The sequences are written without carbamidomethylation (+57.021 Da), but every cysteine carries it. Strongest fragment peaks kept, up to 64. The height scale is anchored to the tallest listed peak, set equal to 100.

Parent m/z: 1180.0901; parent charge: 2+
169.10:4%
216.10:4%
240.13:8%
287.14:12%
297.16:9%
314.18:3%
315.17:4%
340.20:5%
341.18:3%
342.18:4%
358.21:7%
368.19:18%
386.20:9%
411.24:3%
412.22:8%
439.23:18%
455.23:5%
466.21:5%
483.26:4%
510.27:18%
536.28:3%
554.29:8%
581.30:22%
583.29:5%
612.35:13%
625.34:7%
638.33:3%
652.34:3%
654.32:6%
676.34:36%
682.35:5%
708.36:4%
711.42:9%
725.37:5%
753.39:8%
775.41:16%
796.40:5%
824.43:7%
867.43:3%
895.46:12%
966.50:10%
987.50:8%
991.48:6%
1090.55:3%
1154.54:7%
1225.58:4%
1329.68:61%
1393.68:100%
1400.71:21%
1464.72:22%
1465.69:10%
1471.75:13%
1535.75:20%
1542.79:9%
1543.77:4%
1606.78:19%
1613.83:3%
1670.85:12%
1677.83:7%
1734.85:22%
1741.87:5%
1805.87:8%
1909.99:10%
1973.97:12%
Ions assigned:
* 466.21 = y4
* 676.34 = y6
* 775.41 = y7
* 991.48 = y9
* 1154.54 = y10
* 1225.58 = y11
* 1393.68 = y13
* 1464.72 = y14
* 1535.75 = y15
* 1606.78 = y16
* 1677.83 = y17
* 1734.85 = y18
* 1805.87 = y19
* 1973.97 = y21
* 987.50 = y21^2
* 315.17 = b4
* 386.20 = b5
* 483.26 = b6
* 554.29 = b7
* 682.35 = b9
* 753.39 = b10
* 824.43 = b11
* 895.46 = b12
* 966.50 = b13
* 612.35 = y6-64
* 711.42 = y7-64
* 1090.55 = y10-64
* 1329.68 = y13-64
* 1400.71 = y14-64
* 1471.75 = y15-64
* 1542.79 = y16-64
* 1613.83 = y17-64
* 1670.85 = y18-64
* 1909.99 = y21-64
* 240.13 = b3-18
* 297.16 = b4-18
* 368.19 = b5-18
* 536.28 = b7-18
* 358.21 = a5
* 169.10 = int AP
* 216.10 = int SGA
* 439.23 = int PAAGAA
Candidate peptides:
1. AVSGAPAAGAAAAPAAYTDVPISGM[Oxidation]R (99%)
Modifications: oxidation on M25
Theoretical neutral mass: 2358.1638 Da
Error: +0.8 ppm
Matched intensity: 80%
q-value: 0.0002
Measured neutral mass: 2358.166 Da
Order not fixed by the main ion series: A1-G4, P14-A15, T18-D19, P21-I22, S23-R26

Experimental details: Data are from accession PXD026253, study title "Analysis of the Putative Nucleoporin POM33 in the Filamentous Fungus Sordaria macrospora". The sample material stems from Sordaria macrospora. The sample: material: mycelium; medium: biomalt maize medium (BMM), liquid; time: 3 days growth; extract: anti-TagRFP-T pulldown, in-gel tryptic digest. Digestion was done with trypsin. These spectra were measured on Q Exactive HF. Fragments with a clear isotope pattern were recalculated as singly charged ions.